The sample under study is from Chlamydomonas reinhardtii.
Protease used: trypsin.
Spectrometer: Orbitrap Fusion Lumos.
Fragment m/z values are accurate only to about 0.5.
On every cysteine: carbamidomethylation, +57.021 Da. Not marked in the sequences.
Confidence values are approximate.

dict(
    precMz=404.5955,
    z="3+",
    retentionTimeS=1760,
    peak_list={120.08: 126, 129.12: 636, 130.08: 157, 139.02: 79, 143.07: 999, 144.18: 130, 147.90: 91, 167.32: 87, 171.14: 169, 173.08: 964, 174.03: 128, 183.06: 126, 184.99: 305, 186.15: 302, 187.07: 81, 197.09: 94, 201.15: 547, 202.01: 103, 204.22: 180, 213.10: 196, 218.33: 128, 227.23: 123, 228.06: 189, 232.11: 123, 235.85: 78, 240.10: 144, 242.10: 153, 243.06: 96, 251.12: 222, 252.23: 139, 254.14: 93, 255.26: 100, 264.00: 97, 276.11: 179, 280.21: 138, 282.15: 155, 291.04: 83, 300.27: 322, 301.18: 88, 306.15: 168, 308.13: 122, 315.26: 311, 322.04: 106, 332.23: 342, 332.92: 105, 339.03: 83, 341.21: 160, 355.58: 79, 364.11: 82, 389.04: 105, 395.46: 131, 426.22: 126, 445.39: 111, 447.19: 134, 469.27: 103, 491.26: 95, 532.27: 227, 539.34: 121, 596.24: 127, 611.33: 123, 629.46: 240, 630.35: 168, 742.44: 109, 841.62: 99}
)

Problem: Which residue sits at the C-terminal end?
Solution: Lysine [K].

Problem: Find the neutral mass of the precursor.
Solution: 1210.765 Da, obtained as 3 × (m/z − 1.00728).

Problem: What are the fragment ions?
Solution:
a2	143.07
y1-H2O	129.12
y3	332.23
y6 2+	315.26
y6	629.46
y5	532.27
y2	204.22
b2	171.14
y4	445.39
y7	742.44
y8	841.62
b5 2+	235.85

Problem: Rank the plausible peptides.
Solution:
1) AVSLVLPSLKGK | very high

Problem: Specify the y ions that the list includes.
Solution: y2, y3, y4, y5, y6, y7 and y8.

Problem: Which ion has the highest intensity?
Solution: The ion observed at m/z 143.07 is a2. It represents the first 2 residues (AV), charge 1+, minus CO.

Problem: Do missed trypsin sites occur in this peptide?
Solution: 1 left uncut: after K10.

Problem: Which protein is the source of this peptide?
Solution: Glyceraldehyde-3-phosphate dehydrogenase A, chloroplastic (GAPA, P50362), residues 253 to 264 (shared; other genes: 1).